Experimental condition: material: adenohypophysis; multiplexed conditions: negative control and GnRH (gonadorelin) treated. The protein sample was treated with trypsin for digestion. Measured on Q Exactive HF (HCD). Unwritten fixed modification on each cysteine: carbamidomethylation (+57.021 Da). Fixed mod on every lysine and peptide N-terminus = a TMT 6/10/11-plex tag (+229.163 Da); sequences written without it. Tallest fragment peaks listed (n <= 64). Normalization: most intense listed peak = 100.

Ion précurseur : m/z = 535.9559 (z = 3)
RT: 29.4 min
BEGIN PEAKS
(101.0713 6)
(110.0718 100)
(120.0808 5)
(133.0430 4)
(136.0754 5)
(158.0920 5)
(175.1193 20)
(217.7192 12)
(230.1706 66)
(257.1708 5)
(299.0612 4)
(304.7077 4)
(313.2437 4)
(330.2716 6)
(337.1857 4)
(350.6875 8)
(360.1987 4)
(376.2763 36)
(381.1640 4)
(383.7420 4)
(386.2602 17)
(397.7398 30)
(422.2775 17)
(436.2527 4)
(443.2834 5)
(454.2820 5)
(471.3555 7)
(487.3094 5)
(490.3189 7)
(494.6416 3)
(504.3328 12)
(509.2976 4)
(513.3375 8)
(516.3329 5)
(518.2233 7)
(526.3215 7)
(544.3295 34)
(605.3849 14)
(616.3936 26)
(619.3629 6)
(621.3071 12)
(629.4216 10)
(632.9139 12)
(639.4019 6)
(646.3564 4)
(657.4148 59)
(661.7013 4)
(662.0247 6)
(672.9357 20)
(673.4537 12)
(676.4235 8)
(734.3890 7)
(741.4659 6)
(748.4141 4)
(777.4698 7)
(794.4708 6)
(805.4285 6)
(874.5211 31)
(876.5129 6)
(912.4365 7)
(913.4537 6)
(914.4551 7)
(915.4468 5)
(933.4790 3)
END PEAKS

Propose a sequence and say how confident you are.
DFELAQCHK
Match probability: 0.99

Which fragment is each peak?
y1	376.2763
y2	513.3375
y2++	257.1708
y3++	337.1857
b3	621.3071
b4	734.3890
b5	805.4285
b6	933.4790
immonium Q	101.0713
immonium H	110.0718
immonium F	120.0808
immonium C(cam)	133.0430
whole tag	230.1706
Apparently also in the isolation window: GVGTLHLKPTATQK, 4+, precursor 535.34. Ions: b2 386.2602, b3 443.2834, y2 504.3328, b4 544.3295, y3 605.3849, b5 657.4148, y5 777.4698, b6 794.4708, y6 874.5211